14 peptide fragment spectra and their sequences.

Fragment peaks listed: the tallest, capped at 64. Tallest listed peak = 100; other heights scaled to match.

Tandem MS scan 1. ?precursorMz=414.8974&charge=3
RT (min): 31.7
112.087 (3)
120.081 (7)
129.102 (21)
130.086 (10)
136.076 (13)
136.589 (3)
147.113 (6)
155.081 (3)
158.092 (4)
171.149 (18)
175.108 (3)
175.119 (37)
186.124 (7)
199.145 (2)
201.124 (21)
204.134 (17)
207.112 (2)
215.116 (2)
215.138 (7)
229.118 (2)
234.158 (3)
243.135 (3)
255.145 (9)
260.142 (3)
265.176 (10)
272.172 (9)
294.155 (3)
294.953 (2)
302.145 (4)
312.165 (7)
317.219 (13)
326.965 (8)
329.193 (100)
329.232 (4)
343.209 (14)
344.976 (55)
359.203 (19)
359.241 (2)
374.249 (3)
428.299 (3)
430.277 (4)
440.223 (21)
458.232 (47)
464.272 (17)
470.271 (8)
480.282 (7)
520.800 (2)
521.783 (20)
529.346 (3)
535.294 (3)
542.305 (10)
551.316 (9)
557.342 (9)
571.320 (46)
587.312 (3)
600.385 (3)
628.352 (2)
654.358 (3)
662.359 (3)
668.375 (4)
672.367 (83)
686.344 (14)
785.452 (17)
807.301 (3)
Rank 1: TVEKVEVQ[+0.9840]PGR (prob. 0.90)
Peak identities: 329.193 (y3) | 458.232 (y4) | 571.320 (y10²⁺) | 175.119 (y1) | 440.223 (y4-H2O) | 201.124 (b2) | 521.783 (y9²⁺) | 785.452 (b7) | 686.344 (y6) | 312.165 (y3-NH3) | 158.092 (y1-NH3) | 112.087 (imm(R-NH3)) | 215.116 (y2-NH3)

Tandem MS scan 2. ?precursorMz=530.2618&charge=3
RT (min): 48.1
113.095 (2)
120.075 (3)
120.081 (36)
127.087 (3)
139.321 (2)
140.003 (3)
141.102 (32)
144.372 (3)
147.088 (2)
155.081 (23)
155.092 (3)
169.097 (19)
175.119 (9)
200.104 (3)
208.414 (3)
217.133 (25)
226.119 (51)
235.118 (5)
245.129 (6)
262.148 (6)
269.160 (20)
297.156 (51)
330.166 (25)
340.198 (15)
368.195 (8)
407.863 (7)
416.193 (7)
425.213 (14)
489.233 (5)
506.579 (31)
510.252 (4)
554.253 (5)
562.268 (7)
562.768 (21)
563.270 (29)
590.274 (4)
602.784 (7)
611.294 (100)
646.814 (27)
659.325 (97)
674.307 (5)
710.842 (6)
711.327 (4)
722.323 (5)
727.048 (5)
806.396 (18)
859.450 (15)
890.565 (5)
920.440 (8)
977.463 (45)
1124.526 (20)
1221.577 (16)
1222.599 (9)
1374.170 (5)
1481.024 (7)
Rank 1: APGAAPFGNFPHYSR (prob. 0.99)
Peak identities: 611.294 (y10²⁺) | 659.325 (y5) | 297.156 (b4) | 226.119 (b3) | 977.463 (y8) | 120.081 (imm(F)) | 141.102 (a2) | 506.579 (y14³⁺) | 563.270 (y9²⁺ M+1) | 646.814 (y11²⁺) | 330.166 (y5²⁺) | 217.133 (PF-CO internal) | 155.081 (PG internal) | 562.768 (y9²⁺) | 1124.526 (y9) | 269.160 (a4) | 169.097 (b2) | 806.396 (y6) | 1221.577 (y10) | 340.198 (a5) | 425.213 (y3) | 175.119 (y1) | 920.440 (y7) | 368.195 (b5) | 562.268 (y4) | 602.784 (y10-NH3²⁺) | 416.193 (PFGN internal) | 710.842 (y13²⁺) | 245.129 (PF internal) | 262.148 (y2) | 489.233 (y8²⁺) | 554.253 (y9-NH3²⁺) | 235.118 (PH internal) | 200.104 (GAA internal) | 127.087 (PG-CO internal)

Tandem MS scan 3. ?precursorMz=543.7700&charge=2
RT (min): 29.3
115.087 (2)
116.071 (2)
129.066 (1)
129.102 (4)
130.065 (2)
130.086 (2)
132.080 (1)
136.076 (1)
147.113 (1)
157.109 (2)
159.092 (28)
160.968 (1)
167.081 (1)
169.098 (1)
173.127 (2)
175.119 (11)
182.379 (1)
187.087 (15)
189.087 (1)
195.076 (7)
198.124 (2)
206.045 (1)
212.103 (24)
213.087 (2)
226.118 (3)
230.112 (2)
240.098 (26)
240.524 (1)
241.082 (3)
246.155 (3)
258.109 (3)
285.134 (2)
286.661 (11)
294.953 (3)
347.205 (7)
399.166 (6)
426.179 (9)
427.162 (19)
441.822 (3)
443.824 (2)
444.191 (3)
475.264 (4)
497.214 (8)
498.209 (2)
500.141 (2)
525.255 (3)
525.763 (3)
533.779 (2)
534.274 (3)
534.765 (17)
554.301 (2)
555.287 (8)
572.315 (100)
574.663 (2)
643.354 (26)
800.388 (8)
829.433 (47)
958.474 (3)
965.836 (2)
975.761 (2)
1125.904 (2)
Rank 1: QEWAPQTAR (prob. 0.99)
Peak identities: 572.315 (y5) | 829.433 (y7) | 159.092 (imm(W)) | 643.354 (y6) | 240.098 (b2-H2O) | 427.162 (b3-NH3) | 534.765 (precursor-H2O²⁺) | 175.119 (y1) | 286.661 (y5²⁺) | 426.179 (b3-H2O) | 497.214 (b4-H2O) | 555.287 (y5-NH3) | 347.205 (y3) | 475.264 (y4) | 258.109 (b2) | 226.118 (PQ internal) | 958.474 (y8) | 241.082 (b2-NH3) | 444.191 (b3) | 246.155 (y2) | 230.112 (a2) | 554.301 (y5-H2O) | 157.109 (y1-H2O) | 198.124 (PQ-CO internal) | 169.098 (AP internal)

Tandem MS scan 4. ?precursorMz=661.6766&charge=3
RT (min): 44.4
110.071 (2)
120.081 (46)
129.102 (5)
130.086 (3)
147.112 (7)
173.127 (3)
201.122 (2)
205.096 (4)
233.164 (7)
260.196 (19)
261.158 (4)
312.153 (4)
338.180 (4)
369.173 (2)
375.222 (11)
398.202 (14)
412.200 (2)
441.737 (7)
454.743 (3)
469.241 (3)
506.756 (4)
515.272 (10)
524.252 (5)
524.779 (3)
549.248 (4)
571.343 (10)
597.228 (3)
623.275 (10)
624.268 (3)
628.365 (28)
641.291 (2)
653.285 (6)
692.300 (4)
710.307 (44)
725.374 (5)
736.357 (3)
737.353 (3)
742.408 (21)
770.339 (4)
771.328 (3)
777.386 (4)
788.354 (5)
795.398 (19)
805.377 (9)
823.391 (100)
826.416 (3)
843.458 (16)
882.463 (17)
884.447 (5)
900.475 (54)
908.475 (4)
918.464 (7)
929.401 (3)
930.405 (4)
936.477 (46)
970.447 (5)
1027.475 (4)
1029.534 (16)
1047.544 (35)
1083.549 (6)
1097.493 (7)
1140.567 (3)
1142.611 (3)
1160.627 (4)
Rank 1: LSHGEEGIIFGTNGPVDLK (prob. 0.99)
Peak identities: 823.391 (b8) | 900.475 (y9) | 936.477 (b9) | 120.081 (imm(F)) | 710.307 (b7) | 1047.544 (y10) | 628.365 (y6) | 742.408 (y7) | 260.196 (y2) | 795.398 (a8) | 882.463 (y9-H2O) | 1029.534 (y10-H2O) | 843.458 (y8) | 375.222 (y3) | 515.272 (y10-H2O²⁺) | 571.343 (y5) | 805.377 (b8-H2O) | 233.164 (IF-CO internal) | 147.112 (y1) | 918.464 (b9-H2O) | 441.737 (y9-H2O²⁺) | 653.285 (b6) | 1083.549 (b10) | 129.102 (y1-H2O) | 725.374 (y7-NH3) | 312.153 (PVD internal) | 692.300 (b7-H2O) | 205.096 (FG internal) | 1160.627 (y11) | 261.158 (IF internal) | 338.180 (b3) | 908.475 (a9) | 173.127 (a2) | 1142.611 (y11-H2O) | 1140.567 (b11) | 130.086 (y1-NH3) | 201.122 (b2) | 369.173 (GPVD internal) | 412.200 (b8²⁺) | 110.071 (imm(H))

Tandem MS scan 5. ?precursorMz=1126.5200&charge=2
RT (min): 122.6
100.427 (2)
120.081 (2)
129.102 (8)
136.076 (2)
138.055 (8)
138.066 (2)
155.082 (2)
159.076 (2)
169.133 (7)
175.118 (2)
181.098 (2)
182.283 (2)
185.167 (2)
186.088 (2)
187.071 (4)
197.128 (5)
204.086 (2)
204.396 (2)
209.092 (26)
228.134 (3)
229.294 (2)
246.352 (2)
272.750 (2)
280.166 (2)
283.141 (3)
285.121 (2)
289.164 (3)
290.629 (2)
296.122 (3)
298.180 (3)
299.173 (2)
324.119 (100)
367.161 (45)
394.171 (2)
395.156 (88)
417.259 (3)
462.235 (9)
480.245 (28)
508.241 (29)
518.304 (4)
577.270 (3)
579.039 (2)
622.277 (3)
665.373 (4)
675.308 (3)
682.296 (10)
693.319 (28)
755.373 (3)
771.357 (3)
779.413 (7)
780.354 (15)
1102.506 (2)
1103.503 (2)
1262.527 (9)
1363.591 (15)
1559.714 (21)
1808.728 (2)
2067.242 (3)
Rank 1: [-17.0265]-QPDAINAPVTC[+57.0215]C[+57.0215]YNFTNRK (prob. 0.99)
Peak identities: 324.119 (b3) | 395.156 (b4) | 367.161 (a4) | 508.241 (b5) | 480.245 (a5) | 693.319 (b7) | 209.092 (b2) | 1559.714 (y12) | 780.354 (y12²⁺) | 1363.591 (y10) | 682.296 (y10²⁺) | 1262.527 (y9) | 129.102 (y1-H2O) | 779.413 (y6) | 169.133 (PV-CO internal) | 197.128 (PV internal) | 518.304 (y4) | 187.071 (DA internal) | 665.373 (y5) | 675.308 (b7-H2O) | 283.141 (NAP internal) | 771.357 (y12-H2O²⁺) | 228.134 (IN internal) | 417.259 (y3) | 296.122 (a3) | 622.277 (b6) | 1103.503 (y8 M+1) | 1102.506 (y8) | 159.076 (DA-CO internal) | 299.173 (AIN internal) | 136.076 (imm(Y)) | 186.088 (NA internal) | 120.081 (imm(F)) | 181.098 (a2)

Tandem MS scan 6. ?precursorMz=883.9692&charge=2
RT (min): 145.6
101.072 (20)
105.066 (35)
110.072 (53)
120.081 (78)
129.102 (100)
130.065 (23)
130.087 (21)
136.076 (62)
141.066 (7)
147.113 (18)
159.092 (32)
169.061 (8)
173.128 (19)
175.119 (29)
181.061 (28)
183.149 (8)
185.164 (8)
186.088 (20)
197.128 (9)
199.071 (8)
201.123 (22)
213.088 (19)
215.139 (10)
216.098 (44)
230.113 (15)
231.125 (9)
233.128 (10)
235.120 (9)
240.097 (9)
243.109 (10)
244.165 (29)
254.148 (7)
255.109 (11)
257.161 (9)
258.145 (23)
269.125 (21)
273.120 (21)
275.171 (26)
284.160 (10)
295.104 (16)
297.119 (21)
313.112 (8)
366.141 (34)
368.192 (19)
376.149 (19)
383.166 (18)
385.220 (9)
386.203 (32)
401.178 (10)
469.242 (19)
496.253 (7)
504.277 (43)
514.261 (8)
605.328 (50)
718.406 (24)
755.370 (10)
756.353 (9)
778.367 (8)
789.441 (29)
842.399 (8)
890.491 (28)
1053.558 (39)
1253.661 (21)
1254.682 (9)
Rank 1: SQGGALSLYTALTTQQK (prob. 0.99)
Peak identities: 129.102 (y1-H2O) | 136.076 (imm(Y)) | 605.328 (y5) | 216.098 (b2) | 504.277 (y4) | 1053.558 (y9) | 386.203 (y3-NH3) | 789.441 (y7) | 890.491 (y8) | 275.171 (y2) | 718.406 (y6) | 258.145 (y2-NH3) | 1253.661 (y11) | 130.087 (y1-NH3) | 273.120 (b3) | 186.088 (GGA internal) | 101.072 (imm(Q)) | 383.166 (b5-H2O) | 147.113 (y1) | 255.109 (b3-H2O) | 401.178 (b5) | 243.109 (QGG internal) | 385.220 (y3-H2O) | 257.161 (y2-H2O) | 313.112 (b4-NH3) | 199.071 (b2-NH3) | 514.261 (b6) | 496.253 (b6-H2O)

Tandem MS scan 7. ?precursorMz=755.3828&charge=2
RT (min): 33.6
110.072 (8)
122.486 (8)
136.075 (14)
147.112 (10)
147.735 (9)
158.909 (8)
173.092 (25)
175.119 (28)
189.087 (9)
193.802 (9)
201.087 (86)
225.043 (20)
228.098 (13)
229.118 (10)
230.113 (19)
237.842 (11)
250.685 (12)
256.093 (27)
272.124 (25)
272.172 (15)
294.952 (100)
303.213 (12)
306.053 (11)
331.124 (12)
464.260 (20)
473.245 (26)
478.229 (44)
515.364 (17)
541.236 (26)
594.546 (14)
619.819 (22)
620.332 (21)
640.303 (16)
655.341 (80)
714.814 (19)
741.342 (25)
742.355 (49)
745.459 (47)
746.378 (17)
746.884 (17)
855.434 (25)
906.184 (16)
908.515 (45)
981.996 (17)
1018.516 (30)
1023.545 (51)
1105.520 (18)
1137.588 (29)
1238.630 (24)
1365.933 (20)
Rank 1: AEATNDYETLVKR (prob. 0.99)
Peak identities: 201.087 (b2) | 655.341 (y11²⁺) | 1023.545 (y8) | 745.459 (y6) | 908.515 (y7) | 1137.588 (y9) | 175.119 (y1) | 272.124 (b3) | 173.092 (a2) | 1238.630 (y10) | 619.819 (y10²⁺) | 746.884 (precursor-H2O²⁺ M+1) | 746.378 (precursor-H2O²⁺) | 515.364 (y4) | 136.075 (imm(Y)) | 303.213 (y2) | 331.124 (TND internal)

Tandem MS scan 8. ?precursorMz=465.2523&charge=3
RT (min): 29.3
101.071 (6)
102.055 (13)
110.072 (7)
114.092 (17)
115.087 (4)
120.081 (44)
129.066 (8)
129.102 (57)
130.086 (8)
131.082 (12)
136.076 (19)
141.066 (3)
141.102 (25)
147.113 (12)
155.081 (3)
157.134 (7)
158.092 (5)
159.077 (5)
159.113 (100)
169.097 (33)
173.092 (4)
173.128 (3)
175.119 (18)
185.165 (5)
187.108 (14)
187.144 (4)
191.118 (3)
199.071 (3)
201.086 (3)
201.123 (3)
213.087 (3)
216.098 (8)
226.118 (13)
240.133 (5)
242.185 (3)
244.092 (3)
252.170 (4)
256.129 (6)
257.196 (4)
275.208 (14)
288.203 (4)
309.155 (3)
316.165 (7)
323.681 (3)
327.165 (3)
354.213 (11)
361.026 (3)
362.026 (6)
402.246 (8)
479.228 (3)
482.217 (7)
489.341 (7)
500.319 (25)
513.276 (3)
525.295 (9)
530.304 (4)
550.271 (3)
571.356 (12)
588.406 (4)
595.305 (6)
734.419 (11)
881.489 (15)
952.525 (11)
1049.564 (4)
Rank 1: SVSAPAFYAPQKK (prob. 0.99)
Peak identities: 159.113 (a2) | 129.102 (y1-H2O) | 120.081 (imm(F)) | 169.097 (b2-H2O) | 500.319 (y4) | 136.076 (imm(Y)) | 881.489 (y7) | 275.208 (y2) | 187.108 (b2) | 226.118 (PQ internal) | 571.356 (y5) | 147.113 (y1) | 131.082 (SA-CO internal) | 354.213 (PQK internal) | 734.419 (y6) | 952.525 (y8) | 525.295 (y9²⁺) | 130.086 (y1-NH3) | 316.165 (PAF internal) | 101.071 (imm(Q)) | 256.129 (b3-H2O) | 240.133 (APA internal) | 159.077 (SA internal) | 257.196 (y2-H2O) | 327.165 (b4-H2O) | 479.228 (PAFY internal) | 141.066 (SA-H2O internal)

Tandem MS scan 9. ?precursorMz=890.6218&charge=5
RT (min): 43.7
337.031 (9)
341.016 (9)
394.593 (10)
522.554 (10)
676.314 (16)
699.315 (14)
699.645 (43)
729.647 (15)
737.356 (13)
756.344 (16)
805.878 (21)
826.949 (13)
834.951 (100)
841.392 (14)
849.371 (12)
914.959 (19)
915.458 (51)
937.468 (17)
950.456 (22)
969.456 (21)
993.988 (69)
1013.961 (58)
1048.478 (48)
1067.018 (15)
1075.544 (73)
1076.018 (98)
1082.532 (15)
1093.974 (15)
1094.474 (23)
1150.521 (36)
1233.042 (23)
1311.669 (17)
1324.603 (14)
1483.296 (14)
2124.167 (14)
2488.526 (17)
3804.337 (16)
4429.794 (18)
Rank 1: LTGLGHRSDHYNC[+57.0215]VSSGGQC[+57.0215]LYSAC[+57.0215]PIFTKIQGTC[+57.0215]YRGK (prob. 0.90)
Peak identities: 834.951 (y14²⁺) | 1075.544 (y18²⁺) | 993.988 (y17²⁺) | 1013.961 (b19²⁺) | 1150.521 (b21²⁺) | 1094.474 (b20²⁺ M+1) | 969.456 (y8) | 805.878 (b14²⁺) | 914.959 (y15²⁺) | 937.468 (b9) | 1311.669 (y11) | 676.314 (b19³⁺) | 756.344 (b13²⁺) | 1067.018 (y18-NH3²⁺) | 1082.532 (y9) | 729.647 (b20³⁺) | 1093.974 (b20²⁺) | 841.392 (y7) | 1324.603 (y23-NH3²⁺)

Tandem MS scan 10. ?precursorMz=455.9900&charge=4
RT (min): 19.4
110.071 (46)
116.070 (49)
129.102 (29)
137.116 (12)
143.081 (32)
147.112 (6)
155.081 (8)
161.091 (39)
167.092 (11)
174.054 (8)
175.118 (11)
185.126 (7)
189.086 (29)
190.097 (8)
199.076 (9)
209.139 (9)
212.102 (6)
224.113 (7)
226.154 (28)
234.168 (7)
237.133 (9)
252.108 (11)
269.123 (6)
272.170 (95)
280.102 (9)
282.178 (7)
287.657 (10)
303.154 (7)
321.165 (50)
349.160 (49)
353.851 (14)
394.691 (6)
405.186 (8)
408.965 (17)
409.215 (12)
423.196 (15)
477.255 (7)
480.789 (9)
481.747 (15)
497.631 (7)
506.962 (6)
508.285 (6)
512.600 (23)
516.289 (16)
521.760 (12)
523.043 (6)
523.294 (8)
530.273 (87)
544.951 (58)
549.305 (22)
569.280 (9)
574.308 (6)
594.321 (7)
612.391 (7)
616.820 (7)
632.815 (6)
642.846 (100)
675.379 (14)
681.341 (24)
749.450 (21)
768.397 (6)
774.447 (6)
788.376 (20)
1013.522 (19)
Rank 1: STPGGHPKPPHRGGGEPR (prob. 0.90)
Peak identities: 642.846 (y12²⁺) | 272.170 (y2) | 530.273 (y10²⁺) | 544.951 (y16³⁺) | 349.160 (PGGH internal) | 110.071 (imm(H)) | 161.091 (a2) | 189.086 (b2) | 226.154 (PK internal) | 512.600 (y15³⁺) | 408.965 (y16⁴⁺) | 481.747 (y9²⁺) | 353.851 (y10³⁺) | 521.760 (y10-NH3²⁺) | 409.215 (y16⁴⁺ M+1) | 252.108 (GGH internal) | 175.118 (y1) | 155.081 (PG internal) | 616.820 (b12-NH3²⁺) | 594.321 (y11²⁺) | 212.102 (PGG internal) | 269.123 (b6²⁺) | 768.397 (y15²⁺) | 574.308 (PGGHPK internal)

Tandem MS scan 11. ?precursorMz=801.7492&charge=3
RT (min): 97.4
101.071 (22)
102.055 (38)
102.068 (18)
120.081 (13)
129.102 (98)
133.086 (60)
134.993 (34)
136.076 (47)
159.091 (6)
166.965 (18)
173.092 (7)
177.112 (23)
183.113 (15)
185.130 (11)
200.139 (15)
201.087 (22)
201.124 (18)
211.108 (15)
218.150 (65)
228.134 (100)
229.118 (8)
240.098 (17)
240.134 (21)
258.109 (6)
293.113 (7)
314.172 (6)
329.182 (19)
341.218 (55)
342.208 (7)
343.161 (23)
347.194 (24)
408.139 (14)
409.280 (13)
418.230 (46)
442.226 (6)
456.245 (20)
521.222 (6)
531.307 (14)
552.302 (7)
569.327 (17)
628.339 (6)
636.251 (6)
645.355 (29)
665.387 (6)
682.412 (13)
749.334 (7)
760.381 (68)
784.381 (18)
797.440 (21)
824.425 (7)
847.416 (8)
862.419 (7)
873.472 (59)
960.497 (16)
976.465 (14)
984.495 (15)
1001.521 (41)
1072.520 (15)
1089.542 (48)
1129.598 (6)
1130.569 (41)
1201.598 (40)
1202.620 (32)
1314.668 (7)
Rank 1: LNLLDLDYELAEQLDNIAEKA (prob. 0.99)
Peak identities: 228.134 (b2) | 760.381 (y7) | 218.150 (y2) | 873.472 (y8) | 341.218 (b3) | 1089.542 (b9) | 136.076 (imm(Y)) | 418.230 (y4) | 1001.521 (y9) | 1130.569 (y10) | 1201.598 (y11) | 102.055 (imm(E)) | 1202.620 (b10) | 645.355 (y6) | 347.194 (y3) | 343.161 (LDN internal) | 101.071 (imm(Q)) | 201.087 (AE internal) | 797.440 (b7) | 456.245 (NLLD internal) | 329.182 (y3-H2O) | 201.124 (y2-NH3) | 240.098 (EQ-H2O internal) | 569.327 (b5) | 960.497 (b8) | 984.495 (y9-NH3) | 211.108 (b2-NH3) | 1072.520 (b9-NH3) | 200.139 (a2) | 531.307 (y5) | 408.139 (DYE internal) | 682.412 (b6) | 185.130 (LA internal) | 229.118 (LD internal) | 552.302 (b5-NH3) | 293.113 (YE internal) | 1314.668 (y12) | 173.092 (AE-CO internal) | 521.222 (LDYE internal) | 628.339 (y6-NH3) | 665.387 (b6-NH3) | 314.172 (y6-H2O²⁺) | 258.109 (EQ internal) | 442.226 (LAEQ internal)

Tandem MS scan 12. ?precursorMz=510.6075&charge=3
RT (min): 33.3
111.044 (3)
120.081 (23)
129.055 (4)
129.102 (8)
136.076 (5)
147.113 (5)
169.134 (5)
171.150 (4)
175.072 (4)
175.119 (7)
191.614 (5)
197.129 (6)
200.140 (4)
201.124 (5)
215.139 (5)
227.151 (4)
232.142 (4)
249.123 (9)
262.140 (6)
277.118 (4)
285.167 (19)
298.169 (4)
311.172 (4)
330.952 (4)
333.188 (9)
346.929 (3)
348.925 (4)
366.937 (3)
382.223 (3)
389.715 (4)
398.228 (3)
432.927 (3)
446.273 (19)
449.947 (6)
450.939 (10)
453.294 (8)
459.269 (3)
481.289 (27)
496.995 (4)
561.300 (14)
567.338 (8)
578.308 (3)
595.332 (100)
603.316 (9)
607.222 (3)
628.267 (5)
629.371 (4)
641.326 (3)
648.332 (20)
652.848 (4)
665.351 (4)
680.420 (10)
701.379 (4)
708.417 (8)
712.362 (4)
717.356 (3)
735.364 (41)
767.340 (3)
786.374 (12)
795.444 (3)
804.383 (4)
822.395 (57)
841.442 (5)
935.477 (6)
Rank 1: RGAPVNISSSDLTGR (prob. 0.99)
Peak identities: 595.332 (b6) | 822.395 (y8) | 735.364 (y7) | 481.289 (b5) | 648.332 (y6) | 285.167 (b3) | 446.273 (y4) | 561.300 (y5) | 680.420 (a7) | 333.188 (y3) | 567.338 (a6) | 453.294 (a5) | 708.417 (b7) | 175.119 (y1) | 935.477 (y9) | 197.129 (PV internal) | 191.614 (b4²⁺) | 215.139 (LT internal) | 169.134 (PV-CO internal) | 201.124 (IS internal) | 804.383 (y8-H2O) | 298.169 (b6²⁺) | 389.715 (b8-NH3²⁺) | 232.142 (y2) | 311.172 (PVN internal) | 175.072 (SS internal) | 382.223 (b4) | 717.356 (y7-H2O) | 398.228 (b8²⁺) | 578.308 (b6-NH3) | 795.444 (b8) | 641.326 (b13-NH3²⁺)

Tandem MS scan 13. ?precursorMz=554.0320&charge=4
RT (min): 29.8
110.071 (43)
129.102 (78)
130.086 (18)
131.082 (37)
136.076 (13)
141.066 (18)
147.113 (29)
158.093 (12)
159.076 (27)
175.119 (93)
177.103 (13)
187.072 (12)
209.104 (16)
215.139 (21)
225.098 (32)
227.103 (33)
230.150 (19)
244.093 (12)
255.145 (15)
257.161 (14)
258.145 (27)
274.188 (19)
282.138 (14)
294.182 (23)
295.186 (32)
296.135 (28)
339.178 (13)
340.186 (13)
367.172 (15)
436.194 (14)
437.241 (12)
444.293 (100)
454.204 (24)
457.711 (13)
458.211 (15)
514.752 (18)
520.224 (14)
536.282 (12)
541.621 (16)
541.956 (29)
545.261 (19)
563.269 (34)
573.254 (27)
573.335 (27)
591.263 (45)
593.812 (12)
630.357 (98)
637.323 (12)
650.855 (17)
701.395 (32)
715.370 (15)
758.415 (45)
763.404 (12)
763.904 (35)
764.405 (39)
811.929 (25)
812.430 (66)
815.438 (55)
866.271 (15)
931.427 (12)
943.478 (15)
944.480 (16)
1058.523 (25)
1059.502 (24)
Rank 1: ASAHSHPPEIKDQGGAGEGLVR (prob. 0.99)
Peak identities: 444.293 (y4) | 630.357 (y6) | 175.119 (y1) | 815.438 (y9) | 591.263 (b6) | 758.415 (y8) | 110.071 (imm(H)) | 131.082 (a2) | 563.269 (a6) | 227.103 (PE internal) | 225.098 (HS internal) | 701.395 (y7) | 541.956 (y16³⁺ M+1) | 296.135 (b6²⁺) | 573.335 (y5) | 573.254 (b6-H2O) | 159.076 (b2) | 811.929 (y16²⁺) | 1058.523 (y11) | 454.204 (b5) | 274.188 (y2) | 141.066 (b2-H2O) | 209.104 (AH internal) | 541.621 (y16³⁺) | 367.172 (b4) | 458.211 (b9²⁺ M+1) | 436.194 (b5-H2O) | 257.161 (y2-NH3) | 339.178 (a4) | 340.186 (PEI internal) | 457.711 (b9²⁺) | 187.072 (GE internal) | 437.241 (PPEI internal) | 763.404 (y15²⁺) | 244.093 (DQ internal) | 158.093 (y1-NH3) | 593.812 (y12²⁺)

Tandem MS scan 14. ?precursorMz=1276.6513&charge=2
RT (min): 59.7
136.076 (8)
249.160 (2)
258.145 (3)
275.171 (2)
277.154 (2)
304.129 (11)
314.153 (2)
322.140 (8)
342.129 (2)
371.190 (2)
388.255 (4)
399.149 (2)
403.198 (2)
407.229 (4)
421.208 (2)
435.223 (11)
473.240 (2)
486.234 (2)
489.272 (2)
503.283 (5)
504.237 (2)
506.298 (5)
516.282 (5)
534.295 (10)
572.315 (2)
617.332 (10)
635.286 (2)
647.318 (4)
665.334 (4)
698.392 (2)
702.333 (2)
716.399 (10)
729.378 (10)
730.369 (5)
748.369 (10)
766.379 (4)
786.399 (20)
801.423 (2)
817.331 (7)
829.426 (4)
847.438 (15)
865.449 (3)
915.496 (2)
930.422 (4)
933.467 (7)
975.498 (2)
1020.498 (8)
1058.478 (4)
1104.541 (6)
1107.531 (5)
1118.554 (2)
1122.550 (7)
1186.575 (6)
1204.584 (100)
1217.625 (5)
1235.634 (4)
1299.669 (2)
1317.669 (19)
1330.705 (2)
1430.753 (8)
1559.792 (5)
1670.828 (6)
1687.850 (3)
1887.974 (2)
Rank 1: GTYIVMTVQELLPSSFGPEDLQK (prob. 0.99)
Peak identities: 1204.584 (y11) | 786.399 (y7) | 1317.669 (y12) | 847.438 (b8-H2O) | 304.129 (b3-H2O) | 435.223 (b4) | 534.295 (b5) | 729.378 (y6) | 748.369 (b7-H2O) | 322.140 (b3) | 1430.753 (y13) | 1020.498 (y9) | 136.076 (imm(Y)) | 933.467 (y8) | 1122.550 (b10) | 1186.575 (y11-H2O) | 1104.541 (b10-H2O) | 1670.828 (y15-NH3) | 516.282 (b5-H2O) | 506.298 (a5) | 1217.625 (b11-H2O) | 503.283 (y4) | 1107.531 (y10) | 1559.792 (y14) | 665.334 (b6) | 766.379 (b7) | 407.229 (a4) | 647.318 (b6-H2O) | 1235.634 (b11) | 388.255 (y3) | 865.449 (b8) | 1687.850 (y15) | 258.145 (y2-NH3) | 249.160 (YI-CO internal) | 277.154 (YI internal) | 275.171 (y2) | 1887.974 (y17) | 342.129 (PED internal) | 371.190 (QEL internal) | 1330.705 (b12-H2O) | 399.149 (GPED internal) | 1299.669 (y12-H2O) | 975.498 (b9-H2O)

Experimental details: Taxon: Homo sapiens. Fragmentation was carried out by HCD.